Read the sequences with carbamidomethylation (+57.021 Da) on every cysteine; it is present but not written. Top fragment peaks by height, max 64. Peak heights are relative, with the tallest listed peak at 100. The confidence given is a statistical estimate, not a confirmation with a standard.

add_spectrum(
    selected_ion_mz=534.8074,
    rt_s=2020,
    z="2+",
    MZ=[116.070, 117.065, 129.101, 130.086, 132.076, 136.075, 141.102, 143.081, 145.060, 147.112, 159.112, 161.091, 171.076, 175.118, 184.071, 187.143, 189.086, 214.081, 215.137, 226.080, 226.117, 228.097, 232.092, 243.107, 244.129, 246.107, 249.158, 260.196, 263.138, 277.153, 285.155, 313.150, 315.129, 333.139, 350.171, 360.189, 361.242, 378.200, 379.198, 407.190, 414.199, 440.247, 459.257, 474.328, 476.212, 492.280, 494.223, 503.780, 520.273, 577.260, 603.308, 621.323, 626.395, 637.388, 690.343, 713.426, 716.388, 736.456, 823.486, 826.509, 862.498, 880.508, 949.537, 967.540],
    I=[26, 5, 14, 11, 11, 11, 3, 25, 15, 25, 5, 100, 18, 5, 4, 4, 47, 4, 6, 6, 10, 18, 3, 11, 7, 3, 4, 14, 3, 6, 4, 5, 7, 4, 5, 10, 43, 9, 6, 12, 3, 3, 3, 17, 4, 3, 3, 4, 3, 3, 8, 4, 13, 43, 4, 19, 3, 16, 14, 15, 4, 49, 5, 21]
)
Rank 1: NQLSPQLLR (prob. 90%)
Modifications: none; Formula: C46H81N15O14; Backbone bonds with an ion: 4 of 8; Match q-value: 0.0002; Precursor neutral mass: 1067.600 Da
Ions assigned:
y1 175.118
b2-NH3 226.080
b2 243.107
y5 626.395
y6 713.426
y7 826.509
Likely interfering peptide: TSGSVYITLK/2 at m/z 534.80, with y1 147.112, b2 189.086, b3 246.107, y2 260.196, b4 333.139, y3 361.242, y4 474.328, y5 637.388, y6 736.456, y7 823.486, y8 880.508, y9 967.540

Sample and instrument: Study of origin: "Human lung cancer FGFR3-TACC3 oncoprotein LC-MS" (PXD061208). Sample origin: Homo sapiens. Sample details: strain: A549; material: cell lysate immunoprecipitate; extract: anti-FLAG immunoprecipitation. Digestion was done with trypsin. Acquisition: HCD on Orbitrap Exploris 480.